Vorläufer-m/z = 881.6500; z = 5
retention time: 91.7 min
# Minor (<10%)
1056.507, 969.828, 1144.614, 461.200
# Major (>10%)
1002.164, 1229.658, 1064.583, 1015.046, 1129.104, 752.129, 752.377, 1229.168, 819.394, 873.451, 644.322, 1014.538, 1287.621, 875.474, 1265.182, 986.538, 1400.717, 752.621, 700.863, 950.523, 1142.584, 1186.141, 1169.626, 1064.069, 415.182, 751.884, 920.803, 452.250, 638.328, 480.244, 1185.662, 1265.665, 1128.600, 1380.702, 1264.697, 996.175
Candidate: DGIEPGHIPGTVNIPFTDFLSQEGLEKSPEEIRHLFQEK 60% or another sequence or form 40%
Peak assignments:
b4 415.182
internal PFTD 461.200
b13^2+ 644.322
b14^2+ 700.863
b8 819.394
b17^2+ 873.451
y23^3+ 920.803
y24^3+ 969.828
y25^3+ 1002.164
b11-H2O 1056.507
y19^2+ 1142.584
b13 1287.621
y23^2+ 1380.702
b14 1400.717

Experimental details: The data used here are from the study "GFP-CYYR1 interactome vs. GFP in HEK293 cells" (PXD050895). This sample is of Homo sapiens origin. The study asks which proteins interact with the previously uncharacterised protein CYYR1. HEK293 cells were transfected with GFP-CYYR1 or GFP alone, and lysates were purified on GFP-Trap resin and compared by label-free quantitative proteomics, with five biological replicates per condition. Recorded for this sample: strain: HEK293; material: cell lysate; extract: GFP-Trap affinity pull-down. The protein sample was treated with trypsin for digestion. For these measurements the instrument was Q Exactive HF-X and fragmentation was done by HCD.